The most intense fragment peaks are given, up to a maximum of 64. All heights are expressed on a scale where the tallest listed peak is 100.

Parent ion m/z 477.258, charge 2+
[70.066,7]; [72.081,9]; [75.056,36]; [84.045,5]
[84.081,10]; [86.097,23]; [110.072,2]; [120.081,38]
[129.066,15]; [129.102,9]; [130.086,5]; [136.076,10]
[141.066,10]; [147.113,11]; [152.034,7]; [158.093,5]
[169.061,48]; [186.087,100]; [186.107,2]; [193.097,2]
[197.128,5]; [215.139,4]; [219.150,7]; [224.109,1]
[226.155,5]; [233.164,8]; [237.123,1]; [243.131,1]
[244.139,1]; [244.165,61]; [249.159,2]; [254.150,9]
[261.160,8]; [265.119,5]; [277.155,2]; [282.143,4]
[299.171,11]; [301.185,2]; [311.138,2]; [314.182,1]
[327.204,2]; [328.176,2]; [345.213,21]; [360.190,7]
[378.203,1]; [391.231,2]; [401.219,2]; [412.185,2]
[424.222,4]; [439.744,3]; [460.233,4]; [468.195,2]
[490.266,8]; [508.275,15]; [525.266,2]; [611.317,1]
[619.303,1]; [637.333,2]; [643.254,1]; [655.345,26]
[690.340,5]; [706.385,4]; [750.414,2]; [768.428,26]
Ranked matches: {"GQLFYTPK": 0.99}
PTMs: none
Molecular formula: C46H68N10O12
Monoisotopic mass: 952.5018 Da
Explained intensity: 76%
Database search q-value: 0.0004
Organism: Psylliodes chrysocephalus
Measured neutral mass: 952.501 Da
Order not fixed by the main ion series: G1-Q2
Annotation:
[70.066,7] <P immonium>; [72.081,9] <?>; [75.056,36] <?>; [84.045,5] <Q-NH3 immonium>
[84.081,10] <K-NH3 immonium>; [86.097,23] <L/I immonium>; [110.072,2] <?>; [120.081,38] <F immonium>
[129.066,15] <?>; [129.102,9] <y1-H2O>; [130.086,5] <y1-NH3>; [136.076,10] <Y immonium>
[141.066,10] <?>; [147.113,11] <y1>; [152.034,7] <?>; [158.093,5] <a2>
[169.061,48] <b2-NH3>; [186.087,100] <b2>; [186.107,2] <?>; [193.097,2] <?>
[197.128,5] <?>; [215.139,4] <?>; [219.150,7] <?>; [224.109,1] <?>
[226.155,5] <y2-H2O>; [233.164,8] <internal-LF-CO>; [237.123,1] <internal-YT-CO>; [243.131,1] <?>
[244.139,1] <?>; [244.165,61] <y2>; [249.159,2] <?>; [254.150,9] <?>
[261.160,8] <internal-LF>; [265.119,5] <internal-YT>; [277.155,2] <?>; [282.143,4] <b3-NH3>
[299.171,11] <b3>; [301.185,2] <?>; [311.138,2] <internal-FY>; [314.182,1] <?>
[327.204,2] <y3-H2O>; [328.176,2] <y5^2>; [345.213,21] <y3>; [360.190,7] <?>
[378.203,1] <?>; [391.231,2] <?>; [401.219,2] <?>; [412.185,2] <internal-FYT>
[424.222,4] <internal-LFY>; [439.744,3] <y7-H2O^2>; [460.233,4] <?>; [468.195,2] <?>
[490.266,8] <y4-H2O>; [508.275,15] <y4>; [525.266,2] <?>; [611.317,1] <?>
[619.303,1] <?>; [637.333,2] <y5-H2O>; [643.254,1] <?>; [655.345,26] <y5>
[690.340,5] <?>; [706.385,4] <?>; [750.414,2] <y6-H2O>; [768.428,26] <y6>

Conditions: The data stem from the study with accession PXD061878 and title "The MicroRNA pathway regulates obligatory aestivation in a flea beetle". Sample source (organism): Psylliodes chrysocephalus. Sample conditions: material: whole body, adult females (pool of 4). The peptides come from proteins digested with trypsin. Peptides were fragmented with HCD and the spectra were recorded on Q Exactive.